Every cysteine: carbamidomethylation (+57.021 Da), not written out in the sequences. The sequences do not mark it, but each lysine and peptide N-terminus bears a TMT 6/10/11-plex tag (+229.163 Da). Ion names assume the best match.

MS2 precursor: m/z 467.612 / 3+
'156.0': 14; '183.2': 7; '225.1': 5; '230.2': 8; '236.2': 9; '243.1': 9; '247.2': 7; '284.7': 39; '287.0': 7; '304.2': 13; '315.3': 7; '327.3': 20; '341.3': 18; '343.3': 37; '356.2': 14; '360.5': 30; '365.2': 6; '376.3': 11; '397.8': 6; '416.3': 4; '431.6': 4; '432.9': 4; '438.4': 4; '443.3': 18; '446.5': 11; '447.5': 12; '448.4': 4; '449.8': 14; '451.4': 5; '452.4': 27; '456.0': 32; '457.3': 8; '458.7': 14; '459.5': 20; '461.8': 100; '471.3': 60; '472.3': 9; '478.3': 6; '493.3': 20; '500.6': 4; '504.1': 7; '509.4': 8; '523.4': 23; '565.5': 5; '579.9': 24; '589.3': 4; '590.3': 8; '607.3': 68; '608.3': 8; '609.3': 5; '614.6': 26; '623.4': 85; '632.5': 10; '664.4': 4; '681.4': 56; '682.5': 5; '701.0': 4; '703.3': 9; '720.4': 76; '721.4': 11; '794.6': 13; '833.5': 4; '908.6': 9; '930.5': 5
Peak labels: y1 (156.0), y2-H2O (225.1), b2++ (236.2), y2 (243.1), y4++ (247.2), b3++ (284.7), y5++ (304.2), a1 (315.3), b4++ (341.3), b1 (343.3), y3 (356.2), b5++ (397.8), a2 (443.3), precursor-H2O+++ (461.8), b2 (471.3), b2 iso1 (472.3), y4 (493.3), b7++ (523.4), b8++ (579.9), y5-H2O (589.3), y5-NH3 (590.3), y5 (607.3), y5 iso1 (608.3), b9-H2O++ (614.6), b9++ (623.4), b4-NH3 (664.4), b4 (681.4), b4 iso1 (682.5), y6-NH3 (703.3), y6 (720.4), y6 iso1 (721.4), b5 (794.6), y7 (833.5), b6 (908.6), y8 (930.5)
Peptide: LQPLLNHLSH
Confidence: high
Lower-ranked matches: n/a
Mods: only the fixed ones; Theoretical neutral mass: 1399.8139 Da; Taxon: Homo sapiens; Measured neutral mass: 1399.814 Da; Termini: one end was not made by the enzyme

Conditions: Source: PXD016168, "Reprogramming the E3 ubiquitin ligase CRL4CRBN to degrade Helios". organism=Homo sapiens. Recorded for this sample: run type: fraction series; strain: Jurkat; material: cells; health: T-cell acute lymphoblastic leukemia cell line; time: 4 hours; tmt channels: vehicle (DMSO) x3, ALV1 1 µM, ALV2 1 µM; fraction: 7. For digestion, trypsin was used. The instrument in this experiment was Orbitrap Fusion Lumos; ions were fragmented by CID. Expect fragment mass errors of up to 0.5 m/z.